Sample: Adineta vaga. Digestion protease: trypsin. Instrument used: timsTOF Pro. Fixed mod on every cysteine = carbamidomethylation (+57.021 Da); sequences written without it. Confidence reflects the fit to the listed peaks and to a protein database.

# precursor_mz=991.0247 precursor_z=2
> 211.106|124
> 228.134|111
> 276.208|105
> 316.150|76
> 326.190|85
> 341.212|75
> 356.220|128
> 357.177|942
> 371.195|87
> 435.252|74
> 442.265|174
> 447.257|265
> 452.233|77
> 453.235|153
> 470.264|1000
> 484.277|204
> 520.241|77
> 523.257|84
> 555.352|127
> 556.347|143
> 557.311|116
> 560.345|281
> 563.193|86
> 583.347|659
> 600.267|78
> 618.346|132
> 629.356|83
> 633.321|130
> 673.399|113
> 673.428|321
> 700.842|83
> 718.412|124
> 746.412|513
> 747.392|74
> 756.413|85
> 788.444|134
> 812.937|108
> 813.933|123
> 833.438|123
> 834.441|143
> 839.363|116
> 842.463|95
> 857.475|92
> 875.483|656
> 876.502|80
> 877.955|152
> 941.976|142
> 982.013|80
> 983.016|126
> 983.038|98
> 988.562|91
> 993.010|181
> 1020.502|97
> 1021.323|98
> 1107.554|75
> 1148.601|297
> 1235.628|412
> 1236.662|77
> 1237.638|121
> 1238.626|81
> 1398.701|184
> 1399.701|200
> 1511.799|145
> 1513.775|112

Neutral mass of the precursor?
1980.035 Da, found by subtracting 1.00728 from the m/z and multiplying the difference by 2.

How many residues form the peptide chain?
The peptide has 17 residues.

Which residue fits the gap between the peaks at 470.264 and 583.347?
The spacing comes out at 113.083. That corresponds to leucine or isoleucine (L/I), residue mass 113.084.

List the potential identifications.
VQEIIYSCISDILGDKK
Chance of being right: 99%
Lower-ranked matches: nothing close

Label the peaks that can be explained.
y(4)+ 447.26
y(5)+ 560.35
y(6)+ 673.43
y(7)+ 788.44
y(8)+ 875.48
y(9)+ 988.56
y(10)+ 1148.60
y(11)+ 1235.63
y(12)+ 1398.70
y(13)+ 1511.80
y(14)++ 812.94
b(2)+ 228.13
b(3)+ 357.18
b(4)+ 470.26
b(5)+ 583.35
b(6)+ 746.41
b(7)+ 833.44
y(8)-H2O+ 857.48
y(13)-H2O++ 747.39
b(2)-NH3+ 211.11
b(4)-NH3+ 453.24
a(4)+ 442.27
a(5)+ 555.35
a(6)+ 718.41
parent-H2O++ 982.01
internal ISD 316.15
internal EII 356.22
internal QEI 371.20
internal QEII 484.28
y(12)+ isotope 1399.70

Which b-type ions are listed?
b2, b3, b4, b5, b6 and b7.